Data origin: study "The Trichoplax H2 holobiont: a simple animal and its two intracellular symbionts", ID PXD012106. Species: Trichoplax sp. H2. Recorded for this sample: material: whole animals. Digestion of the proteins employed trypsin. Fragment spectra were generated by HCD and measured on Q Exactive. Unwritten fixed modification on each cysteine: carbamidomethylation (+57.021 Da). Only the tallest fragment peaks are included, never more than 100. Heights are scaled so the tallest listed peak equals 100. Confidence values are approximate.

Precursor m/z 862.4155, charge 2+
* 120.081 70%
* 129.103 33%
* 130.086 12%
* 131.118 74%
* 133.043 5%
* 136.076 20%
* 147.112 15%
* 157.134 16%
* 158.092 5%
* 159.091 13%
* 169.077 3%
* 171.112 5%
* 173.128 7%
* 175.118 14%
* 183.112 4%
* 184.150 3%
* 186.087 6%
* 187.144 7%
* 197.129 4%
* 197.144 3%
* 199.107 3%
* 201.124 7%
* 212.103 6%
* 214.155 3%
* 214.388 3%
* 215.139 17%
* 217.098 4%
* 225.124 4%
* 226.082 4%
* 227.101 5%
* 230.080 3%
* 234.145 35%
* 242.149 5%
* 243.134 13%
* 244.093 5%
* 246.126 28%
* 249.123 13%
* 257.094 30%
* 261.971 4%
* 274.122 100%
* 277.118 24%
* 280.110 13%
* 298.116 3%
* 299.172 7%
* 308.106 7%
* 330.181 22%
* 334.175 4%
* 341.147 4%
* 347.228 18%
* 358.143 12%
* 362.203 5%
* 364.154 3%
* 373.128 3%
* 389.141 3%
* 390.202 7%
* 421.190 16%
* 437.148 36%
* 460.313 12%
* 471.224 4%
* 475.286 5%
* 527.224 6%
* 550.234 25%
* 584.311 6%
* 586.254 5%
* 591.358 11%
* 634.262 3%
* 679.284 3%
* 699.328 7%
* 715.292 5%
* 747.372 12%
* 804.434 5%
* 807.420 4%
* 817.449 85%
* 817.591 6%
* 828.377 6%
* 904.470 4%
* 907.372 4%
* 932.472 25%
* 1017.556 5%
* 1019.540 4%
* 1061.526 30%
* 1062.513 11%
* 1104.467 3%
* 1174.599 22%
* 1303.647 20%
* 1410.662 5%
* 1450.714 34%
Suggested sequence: LCFELEDPEMLISK
Probability: 99%
Mods: only the fixed ones
Elemental formula: C76H122N16O25S2
Theoretical neutral mass: 1722.8208 Da
Explained intensity: 66%
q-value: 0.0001
Protein: FAM124 domain-containing protein (TRIADDRAFT_53522, B3RPG1)
Position in protein: 353-366
Peak labels: {"y1 +K": 147.112, "y2 +S": 234.145, "y3 +I": 347.228, "y4 +L": 460.313, "y5 +M": 591.358, "y7 +PE": 817.449, "y8 +D": 932.472, "y9 +E": 1061.526, "y10 +L": 1174.599, "y11 +E": 1303.647, "y12 +F": 1450.714, "b2 +LC": 274.122, "b3 +F": 421.190, "b4 +E": 550.234, "y1-H2O": 129.103, "y1-NH3": 130.086, "a2": 246.126, "IS-CO internal": 173.128, "IS-H2O internal": 183.112, "PE-CO internal": 199.107, "IS internal": 201.124, "EL-CO internal": 215.139, "EL-H2O internal": 225.124, "PE internal": 227.101, "EL internal": 243.134, "FE-CO internal": 249.123, "FE internal": 277.118, "CF-CO internal": 280.110, "CF internal": 308.106, "PEM internal": 358.143, "FEL internal": 390.202, "CFE internal": 437.148, "PEML internal": 471.224, "PEMLI internal": 584.311, "imm F": 120.081, "imm C(cam)": 133.043}